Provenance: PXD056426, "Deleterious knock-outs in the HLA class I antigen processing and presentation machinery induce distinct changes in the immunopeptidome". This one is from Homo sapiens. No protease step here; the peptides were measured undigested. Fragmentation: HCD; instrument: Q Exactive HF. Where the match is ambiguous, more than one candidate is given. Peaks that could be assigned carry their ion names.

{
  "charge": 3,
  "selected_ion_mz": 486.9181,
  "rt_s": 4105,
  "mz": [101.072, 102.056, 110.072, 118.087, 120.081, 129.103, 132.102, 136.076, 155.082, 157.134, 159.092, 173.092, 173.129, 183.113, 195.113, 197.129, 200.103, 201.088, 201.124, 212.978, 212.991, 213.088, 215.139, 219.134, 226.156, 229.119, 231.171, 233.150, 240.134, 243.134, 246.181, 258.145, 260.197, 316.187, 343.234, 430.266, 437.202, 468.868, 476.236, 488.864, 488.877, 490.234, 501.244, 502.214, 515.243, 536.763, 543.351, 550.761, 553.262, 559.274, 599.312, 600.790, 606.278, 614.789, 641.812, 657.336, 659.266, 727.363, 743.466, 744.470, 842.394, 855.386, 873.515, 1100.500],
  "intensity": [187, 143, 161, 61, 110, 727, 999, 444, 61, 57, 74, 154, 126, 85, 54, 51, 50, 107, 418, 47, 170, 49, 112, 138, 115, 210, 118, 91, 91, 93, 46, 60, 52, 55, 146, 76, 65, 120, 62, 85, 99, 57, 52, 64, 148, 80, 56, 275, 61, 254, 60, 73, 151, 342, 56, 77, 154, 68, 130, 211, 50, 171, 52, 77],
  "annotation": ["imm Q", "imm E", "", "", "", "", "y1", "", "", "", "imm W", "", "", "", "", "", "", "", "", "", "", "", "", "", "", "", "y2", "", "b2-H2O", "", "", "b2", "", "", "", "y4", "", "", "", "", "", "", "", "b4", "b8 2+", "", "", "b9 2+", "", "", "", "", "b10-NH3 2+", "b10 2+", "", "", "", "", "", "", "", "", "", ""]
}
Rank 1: KEEDWRNAAQVL, probability 0.99
Theoretical neutral mass: 1457.7263 Da
Backbone bonds with an ion: 6 of 11
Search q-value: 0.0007
Order not fixed by the main ion series: K1-E2, E3-D4, W5-A8